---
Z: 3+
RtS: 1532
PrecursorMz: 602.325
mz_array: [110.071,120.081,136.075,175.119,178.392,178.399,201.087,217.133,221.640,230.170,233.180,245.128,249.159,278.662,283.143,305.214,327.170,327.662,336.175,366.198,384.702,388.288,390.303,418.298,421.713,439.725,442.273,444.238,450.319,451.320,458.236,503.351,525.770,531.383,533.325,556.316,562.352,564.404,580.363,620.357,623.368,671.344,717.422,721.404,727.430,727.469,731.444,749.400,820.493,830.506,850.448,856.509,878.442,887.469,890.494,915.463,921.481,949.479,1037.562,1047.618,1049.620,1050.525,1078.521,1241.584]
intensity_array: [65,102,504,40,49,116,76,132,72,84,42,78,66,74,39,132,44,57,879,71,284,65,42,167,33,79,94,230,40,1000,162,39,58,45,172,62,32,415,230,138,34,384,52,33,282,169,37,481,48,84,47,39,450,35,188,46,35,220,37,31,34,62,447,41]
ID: [TMTpro]-HNDPFYFEK[TMTpro] (almost certain)
Modifications: a TMTpro tag on the N-terminus and a TMTpro tag on K9
Formula: C73[13C]14H123N15[15N]4O22
Calculated mass: 1803.9441 Da
Matched intensity: 58%
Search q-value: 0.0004
Source protein: Chorismate synthase ARO2 (ARO2, P28777)
Position in protein: 271-279
Precursor neutral mass: 1803.953 Da
Annotated peaks:
110.071,H immonium
120.081,F immonium
136.075,Y immonium
217.133,internal PF-CO
221.640,b1++
245.128,internal PF
278.662,b2++
305.214,cleaved tag
327.170,b3-H2O++
327.662,b3-NH3++
336.175,b3++
384.702,b4++
442.273,b1
451.320,y1
458.236,b5++
556.316,b2
562.352,y2-H2O
580.363,y2
671.344,b3
727.430,y3
887.469,a5
890.494,y4
915.463,b5
1037.562,y5
1078.521,b6

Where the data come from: Organism of origin: Saccharomyces cerevisiae. The sample: strain: W303; material: cells; genotype: wild type; medium: YEPD (yeast extract, peptone, glucose); method: TMT isobaric labelling. The protease here was trypsin. Frag. method: HCD.